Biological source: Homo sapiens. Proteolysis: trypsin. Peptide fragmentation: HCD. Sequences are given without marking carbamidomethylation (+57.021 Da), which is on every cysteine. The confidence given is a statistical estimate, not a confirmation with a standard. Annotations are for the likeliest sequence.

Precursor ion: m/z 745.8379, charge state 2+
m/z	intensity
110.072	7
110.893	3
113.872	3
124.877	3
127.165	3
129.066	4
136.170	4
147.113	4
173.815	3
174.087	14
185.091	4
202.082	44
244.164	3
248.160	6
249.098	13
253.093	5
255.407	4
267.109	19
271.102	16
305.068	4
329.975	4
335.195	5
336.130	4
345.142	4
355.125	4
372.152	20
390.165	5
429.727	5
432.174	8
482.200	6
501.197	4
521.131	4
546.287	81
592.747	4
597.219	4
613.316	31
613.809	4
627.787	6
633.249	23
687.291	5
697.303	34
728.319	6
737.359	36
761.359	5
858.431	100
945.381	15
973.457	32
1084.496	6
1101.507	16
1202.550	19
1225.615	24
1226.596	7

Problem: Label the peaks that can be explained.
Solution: y1 at 147.113, y2 at 248.160, y3 at 335.195, y5 at 546.287, y8 at 858.431, y8 2+ at 429.727, y9 at 973.457, y10 at 1101.507, y11 at 1202.550, b2 at 202.082, b4 at 390.165, b6 at 633.249, b9 at 945.381, y10-NH3 at 1084.496, b3-H2O at 271.102, b4-H2O at 372.152, b5-NH3 at 501.197, a2 at 174.087, internal-PS at 185.091, internal-TQD at 345.142, internal-STQD at 432.174

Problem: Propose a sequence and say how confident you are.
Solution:
#1 NSSTQDPSQPNSTK - 0.99

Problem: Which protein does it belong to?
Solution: Ligand-dependent corepressor (LCOR, Q96JN0), residues 16 to 29.

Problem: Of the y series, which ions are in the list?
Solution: y1, y2, y3, y5, y8, y9, y10 and y11.

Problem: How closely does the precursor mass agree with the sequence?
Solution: Theoretical m/z = 745.8395, thus error = -2.2 ppm.

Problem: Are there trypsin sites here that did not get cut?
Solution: No, none.